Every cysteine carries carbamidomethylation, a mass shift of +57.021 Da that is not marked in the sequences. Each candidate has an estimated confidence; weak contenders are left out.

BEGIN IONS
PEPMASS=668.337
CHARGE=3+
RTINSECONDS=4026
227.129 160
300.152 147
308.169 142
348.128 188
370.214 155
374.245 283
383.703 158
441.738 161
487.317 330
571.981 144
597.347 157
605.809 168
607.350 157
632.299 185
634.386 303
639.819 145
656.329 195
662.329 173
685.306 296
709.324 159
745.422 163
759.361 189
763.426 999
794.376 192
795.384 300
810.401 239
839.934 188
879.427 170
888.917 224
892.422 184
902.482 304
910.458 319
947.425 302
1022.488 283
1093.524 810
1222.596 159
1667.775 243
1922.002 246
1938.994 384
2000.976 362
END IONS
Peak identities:
300.15 → GEI internal
374.25 → y3
487.32 → y4
634.39 → y5
662.33 → p-H2O^3+
685.31 → b12^2+
745.42 → y6-H2O
763.43 → y6
794.38 → b7
888.92 → y15^2+
910.46 → y7
1022.49 → b9
1093.52 → b10
Interpretation: IIHPM[+15.9949]GEIDAM[+15.9949]EFLINK, 0.99
Matched intensity: 45% | Cleavages seen: 8 of 16 | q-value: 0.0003 | Species: Escherichia coli | Neutral mass: 2001.989 Da

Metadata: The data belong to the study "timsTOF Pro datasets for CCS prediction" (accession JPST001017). The sample material stems from Escherichia coli. Conditions of this sample: run type: fraction series; extract: tryptic digest, SCX StageTip fractionation; fraction: SCX fraction 1. Enzyme: trypsin. The instrument was timsTOF Pro.